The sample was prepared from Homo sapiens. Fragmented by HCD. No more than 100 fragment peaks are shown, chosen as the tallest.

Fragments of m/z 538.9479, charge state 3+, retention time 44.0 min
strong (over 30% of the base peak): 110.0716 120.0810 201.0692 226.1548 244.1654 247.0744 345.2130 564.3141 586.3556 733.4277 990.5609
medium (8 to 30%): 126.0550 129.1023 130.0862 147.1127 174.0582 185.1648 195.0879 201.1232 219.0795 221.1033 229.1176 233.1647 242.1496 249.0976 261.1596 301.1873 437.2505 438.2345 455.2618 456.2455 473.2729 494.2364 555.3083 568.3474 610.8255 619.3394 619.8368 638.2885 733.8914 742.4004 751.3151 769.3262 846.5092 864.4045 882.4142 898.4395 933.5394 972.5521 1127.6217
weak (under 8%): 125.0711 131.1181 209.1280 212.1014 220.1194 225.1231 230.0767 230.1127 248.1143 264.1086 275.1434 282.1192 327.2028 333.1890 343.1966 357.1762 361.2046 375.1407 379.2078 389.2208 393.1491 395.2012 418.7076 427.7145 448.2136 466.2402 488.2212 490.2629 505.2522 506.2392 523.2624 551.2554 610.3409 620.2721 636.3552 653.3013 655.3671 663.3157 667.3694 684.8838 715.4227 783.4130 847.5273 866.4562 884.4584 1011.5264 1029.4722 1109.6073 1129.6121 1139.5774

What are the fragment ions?
147.1127 is y1 +K, 244.1654 is y2 +P, 345.2130 is y3 +T, 473.2729 is y4 +Q, 586.3556 is y5 +L, 733.4277 is y6 +F, 846.5092 is y7 +L, 933.5394 is y8 +S, 990.5609 is y9 +G, 1127.6217 is y10 +H, 564.3141 is y10^2, 684.8838 is y12^2 +LQ, 742.4004 is y13^2 +D, 247.0744 is b2 +MD, 488.2212 is b4 +LQ, 769.3262 is b7 +HGS, 882.4142 is b8 +L, 1029.4722 is b9 +F, 129.1023 is y1-H2O, 130.0862 is y1-NH3, 226.1548 is y2-H2O, 327.2028 is y3-H2O, 455.2618 is y4-H2O, 456.2455 is y4-NH3, 568.3474 is y5-H2O, 972.5521 is y9-H2O, 1109.6073 is y10-H2O, 555.3083 is y10-H2O^2, 619.3394 is y11-H2O^2, 733.8914 is y13-NH3^2, 751.3151 is b7-H2O, 864.4045 is b8-H2O, 506.2392 is b9-H2O^2, 219.0795 is a2, 195.0879 is internal HG, 201.1232 is internal SL, 212.1014 is internal QT-H2O, 229.1176 is internal DL, 230.1127 is internal QT, 233.1647 is internal LF-CO, 242.1496 is internal LQ, 261.1596 is internal LF, 264.1086 is internal HGS-H2O, 282.1192 is internal HGS, 343.1966 is internal LQT, 357.1762 is internal DLQ, 379.2078 is internal LQH, 389.2208 is internal FLQ, 395.2012 is internal HGSL, 490.2629 is internal FLQT, 494.2364 is internal DLQH, 110.0716 is imm(H), 120.0810 is imm(F), 619.8368 is y11-H2O^2 isotope

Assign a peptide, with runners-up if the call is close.
- MDLQHGSLFLQTPK (confidence 99%)

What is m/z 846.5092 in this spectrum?
For m/z 846.5092, the assignment is y7: the last 7 residues (LFLQTPK), charge 1+.